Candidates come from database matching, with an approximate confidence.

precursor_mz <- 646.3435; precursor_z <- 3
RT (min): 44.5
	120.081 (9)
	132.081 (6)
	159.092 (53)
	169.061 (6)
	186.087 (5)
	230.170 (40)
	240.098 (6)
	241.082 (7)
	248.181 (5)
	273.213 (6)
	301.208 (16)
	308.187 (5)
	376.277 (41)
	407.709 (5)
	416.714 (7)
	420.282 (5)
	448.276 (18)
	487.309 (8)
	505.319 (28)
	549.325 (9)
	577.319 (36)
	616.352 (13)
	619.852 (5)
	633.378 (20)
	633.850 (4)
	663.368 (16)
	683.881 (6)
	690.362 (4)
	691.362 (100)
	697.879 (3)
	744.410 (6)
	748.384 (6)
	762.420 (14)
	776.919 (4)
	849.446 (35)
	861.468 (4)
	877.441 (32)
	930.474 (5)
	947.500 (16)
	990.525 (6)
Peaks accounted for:
376.277	y1+
505.319	y2+
633.378	y3+
762.420	y4+
947.500	y6+
301.208	b1+
448.276	b2+
577.319	b3+
691.362	b4+
877.441	b5+
990.525	b6+
487.309	y2-H2O+
616.352	y3-NH3+
308.187	y3-H2O++
744.410	y4-H2O+
930.474	y6-NH3+
273.213	a1+
420.282	a2+
549.325	a3+
663.368	a4+
849.446	a5+
186.087	internal GQ
120.081	Imm-F
159.092	Imm-W
230.170	whole tag
Candidate: [+229.1629]-AFENWLGQEQEK[+229.1629]
Reliability: 99%
Close rivals: none found
Modified residues: a TMT 6/10/11-plex tag on the N-terminus and a TMT 6/10/11-plex tag on K12
Monoisotopic mass: 1936.0096 Da
Precursor mass error: -0.5 ppm
Matched intensity: 87%
Backbone bonds with an ion: 10 of 11
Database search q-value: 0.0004
Taxon: Rattus norvegicus

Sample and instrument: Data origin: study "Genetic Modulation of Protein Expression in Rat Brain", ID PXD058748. The sample comes from Rattus norvegicus. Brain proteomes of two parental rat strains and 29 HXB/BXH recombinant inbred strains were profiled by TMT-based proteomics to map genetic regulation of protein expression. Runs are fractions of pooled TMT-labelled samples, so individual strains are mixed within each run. enzyme=trypsin. Instrument: Orbitrap Fusion, HCD.